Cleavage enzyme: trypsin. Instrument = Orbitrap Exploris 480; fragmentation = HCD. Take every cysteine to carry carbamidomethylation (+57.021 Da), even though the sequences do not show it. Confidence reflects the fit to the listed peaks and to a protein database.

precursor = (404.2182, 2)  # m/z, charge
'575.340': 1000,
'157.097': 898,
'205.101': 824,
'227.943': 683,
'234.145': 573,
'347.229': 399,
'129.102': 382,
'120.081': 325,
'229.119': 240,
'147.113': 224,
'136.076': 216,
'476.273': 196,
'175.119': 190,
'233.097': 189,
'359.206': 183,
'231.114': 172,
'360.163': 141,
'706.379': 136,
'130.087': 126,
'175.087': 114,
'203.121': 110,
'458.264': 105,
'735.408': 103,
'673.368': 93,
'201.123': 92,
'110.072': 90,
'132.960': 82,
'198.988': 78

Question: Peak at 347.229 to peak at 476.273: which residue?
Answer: gap=129.044; residue=glutamate (E); residue mass=129.043

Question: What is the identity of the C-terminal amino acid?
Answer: Lysine, K.

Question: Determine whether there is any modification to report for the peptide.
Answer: No, none.

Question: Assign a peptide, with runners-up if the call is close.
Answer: TMVEISK
Assignment confidence: 99%
Also possible: nothing close

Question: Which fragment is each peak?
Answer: y1-H2O at 129.102; y1-NH3 at 130.087; y1 at 147.113; internal IS at 201.123; internal MV-CO at 203.121; a2 at 205.101; internal VE at 229.119; internal MV at 231.114; b2 at 233.097; y2 at 234.145; y3 at 347.229; y4-H2O at 458.264; y4 at 476.273; y5 at 575.340; y6 at 706.379

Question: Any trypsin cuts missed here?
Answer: None present.